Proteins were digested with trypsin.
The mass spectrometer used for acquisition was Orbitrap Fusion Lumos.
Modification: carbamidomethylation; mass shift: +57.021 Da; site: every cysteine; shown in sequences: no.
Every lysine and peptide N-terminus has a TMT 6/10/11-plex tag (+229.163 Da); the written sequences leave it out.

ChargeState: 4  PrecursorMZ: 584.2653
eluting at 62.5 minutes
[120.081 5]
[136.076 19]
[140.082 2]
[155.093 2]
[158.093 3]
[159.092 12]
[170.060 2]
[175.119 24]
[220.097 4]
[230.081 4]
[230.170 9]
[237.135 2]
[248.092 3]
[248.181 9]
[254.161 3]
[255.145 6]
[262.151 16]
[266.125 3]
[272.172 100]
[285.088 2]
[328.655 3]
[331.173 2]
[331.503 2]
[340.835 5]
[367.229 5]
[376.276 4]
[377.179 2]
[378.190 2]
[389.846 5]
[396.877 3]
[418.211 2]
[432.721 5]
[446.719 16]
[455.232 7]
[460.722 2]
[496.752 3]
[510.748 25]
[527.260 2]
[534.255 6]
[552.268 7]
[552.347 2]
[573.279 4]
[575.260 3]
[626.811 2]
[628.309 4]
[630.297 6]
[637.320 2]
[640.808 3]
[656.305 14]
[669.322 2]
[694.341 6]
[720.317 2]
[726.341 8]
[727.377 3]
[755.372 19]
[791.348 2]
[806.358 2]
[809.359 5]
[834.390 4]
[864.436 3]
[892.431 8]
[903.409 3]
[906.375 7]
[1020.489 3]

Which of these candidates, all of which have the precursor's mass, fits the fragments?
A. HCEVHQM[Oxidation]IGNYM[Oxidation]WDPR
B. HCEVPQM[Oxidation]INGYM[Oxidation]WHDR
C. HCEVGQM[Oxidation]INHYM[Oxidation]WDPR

A, i.e. HCEVHQM[Oxidation]IGNYM[Oxidation]WDPR. Matched ions (b and y): 19 for A, 7 for B and 11 for C.

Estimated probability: 0.99
Peaks accounted for: y1 at 175.119 | y2 at 272.172 | y4 at 573.279 | y5 at 720.317 | b1 at 367.229 | b2 at 527.260 | b3 at 656.305 | b3(2+) at 328.655 | b4 at 755.372 | b4(2+) at 378.190 | b5 at 892.431 | b5(2+) at 446.719 | b6 at 1020.489 | b6(2+) at 510.748 | b6(3+) at 340.835 | b7(3+) at 389.846 | b8(2+) at 640.808 | b9(2+) at 669.322 | b10(2+) at 726.341 | y1-17 at 158.093 | y2-18 at 254.161 | y2-17 at 255.145 | b7-18(2+) at 575.260 | a3 at 628.309 | a4 at 727.377 | a5 at 864.436 | VH internal at 237.135 | HQ internal at 266.125 | imm Y at 136.076 | imm W at 159.092 | intact tag at 230.170